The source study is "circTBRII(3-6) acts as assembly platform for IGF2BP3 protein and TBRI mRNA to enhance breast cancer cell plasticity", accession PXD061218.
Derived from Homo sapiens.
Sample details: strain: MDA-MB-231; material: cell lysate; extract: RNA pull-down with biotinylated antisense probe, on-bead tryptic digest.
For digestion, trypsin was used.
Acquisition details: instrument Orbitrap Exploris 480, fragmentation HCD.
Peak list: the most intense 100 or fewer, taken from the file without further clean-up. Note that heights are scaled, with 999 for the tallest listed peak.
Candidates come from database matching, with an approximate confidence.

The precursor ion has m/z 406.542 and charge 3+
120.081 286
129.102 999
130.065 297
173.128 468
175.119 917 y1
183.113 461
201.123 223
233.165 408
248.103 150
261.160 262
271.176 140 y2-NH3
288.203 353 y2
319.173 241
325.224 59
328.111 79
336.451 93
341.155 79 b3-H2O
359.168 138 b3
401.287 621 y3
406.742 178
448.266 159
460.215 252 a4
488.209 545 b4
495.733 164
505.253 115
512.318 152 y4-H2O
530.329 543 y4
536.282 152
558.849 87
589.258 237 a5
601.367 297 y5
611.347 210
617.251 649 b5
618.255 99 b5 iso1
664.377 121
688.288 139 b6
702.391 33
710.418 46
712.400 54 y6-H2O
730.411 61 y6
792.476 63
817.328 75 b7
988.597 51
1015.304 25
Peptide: RDSEEAEIIR - 99%
PTMs: none
Molecular formula: C49H84N16O20
Calculated monoisotopic mass: 1216.6048 Da
Explained intensity: 50%
Bonds covered: 7 of 9
Taxon: Homo sapiens
Measured neutral mass: 1216.604 Da
Peptide ends: one end was not made by the enzyme